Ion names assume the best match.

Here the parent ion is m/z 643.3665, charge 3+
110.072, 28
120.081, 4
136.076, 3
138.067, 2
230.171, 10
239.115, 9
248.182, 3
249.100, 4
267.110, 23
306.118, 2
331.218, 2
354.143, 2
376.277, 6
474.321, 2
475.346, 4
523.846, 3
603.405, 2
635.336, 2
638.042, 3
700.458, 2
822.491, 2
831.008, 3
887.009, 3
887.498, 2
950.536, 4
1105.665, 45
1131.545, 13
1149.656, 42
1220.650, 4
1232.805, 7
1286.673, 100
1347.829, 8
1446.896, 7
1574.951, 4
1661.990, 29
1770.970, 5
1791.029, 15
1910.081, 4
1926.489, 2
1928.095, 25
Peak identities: 376.277 (y1+) | 475.346 (y2+) | 474.321 (y4++) | 1232.805 (y7+) | 1347.829 (y8+) | 1446.896 (y9+) | 1574.951 (y10+) | 1661.990 (y11+) | 1791.029 (y12+) | 267.110 (b2+) | 354.143 (b3+) | 822.491 (y11-H2O++) | 887.009 (y12-H2O++) | 887.498 (y12-NH3++) | 249.100 (b2-H2O+) | 239.115 (a2+) | 1928.095 (precursor+) | 110.072 (imm H) | 230.171 (whole tag)
Shortlist:
- HESQVDSVVK[TMT6plex]DVK[TMT6plex] 0.99
Mods: a TMT 6/10/11-plex tag on K10 and a TMT 6/10/11-plex tag on K13
Chemical formula: C78[13C]8H144N20[15N]2O27
Theoretical neutral mass: 1927.0780 Da
Share of listed intensity explained: 43%
From protein: Receptor expression-enhancing protein 5 (Reep5, Q60870)
Residues: 144-156
Measured neutral mass: 1927.078 Da

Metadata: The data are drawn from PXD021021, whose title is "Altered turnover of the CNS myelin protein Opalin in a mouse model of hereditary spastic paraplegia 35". The sample was obtained from Mus musculus. Conditions of this sample: material: brain myelin; mixed conditions: wild type and FA2H knockout at 6, 13 and 17 months. Digestion: trypsin. Acquisition instrument: LTQ Orbitrap Velos. Fragment m/z values are singly charged equivalents where a charge could be assigned, and as recorded otherwise.